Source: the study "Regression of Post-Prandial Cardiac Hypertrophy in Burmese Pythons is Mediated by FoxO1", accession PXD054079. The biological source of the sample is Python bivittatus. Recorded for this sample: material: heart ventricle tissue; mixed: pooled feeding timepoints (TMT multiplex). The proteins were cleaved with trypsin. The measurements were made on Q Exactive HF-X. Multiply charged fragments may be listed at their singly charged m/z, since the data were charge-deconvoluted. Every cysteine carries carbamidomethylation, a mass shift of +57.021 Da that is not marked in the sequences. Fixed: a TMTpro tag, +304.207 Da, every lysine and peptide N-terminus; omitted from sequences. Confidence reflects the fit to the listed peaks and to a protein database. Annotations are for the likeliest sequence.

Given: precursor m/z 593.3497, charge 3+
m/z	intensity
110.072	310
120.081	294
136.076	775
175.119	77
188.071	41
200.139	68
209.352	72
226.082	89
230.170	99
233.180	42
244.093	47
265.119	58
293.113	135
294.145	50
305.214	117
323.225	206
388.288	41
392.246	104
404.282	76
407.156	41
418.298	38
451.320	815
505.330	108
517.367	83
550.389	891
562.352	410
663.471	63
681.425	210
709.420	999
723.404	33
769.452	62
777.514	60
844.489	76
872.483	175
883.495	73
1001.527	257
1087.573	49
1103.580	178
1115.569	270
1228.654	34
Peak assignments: y(1) (451.32), y(2) (550.39), y(3) (663.47), y(4) (777.51), b(1) (392.25), b(2) (505.33), b(3) (562.35), b(4) (709.42), b(5) (872.48), b(6) (1001.53), b(7) (1115.57), b(8) (1228.65), a(4) (681.43), a(5) (844.49), a(7) (1087.57), int. EN-H2O (226.08), int. EN (244.09), int. YE-CO (265.12), int. YE (293.11), int. YEN (407.16), imm(F) (120.08), imm(Y) (136.08), whole tag (305.21)
Proposed peptide: SLGFYENIVK
Posterior probability: 0.99
Elemental formula: C71[13C]14H134N14[15N]4O22
Calculated monoisotopic mass: 1777.0271 Da
Explained intensity: 80%
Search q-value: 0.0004
From protein: Tryptophan--tRNA ligase, cytoplasmic (WARS, A0A9F2R1J9)
Location: 247-256
Order not shown by the fragments: none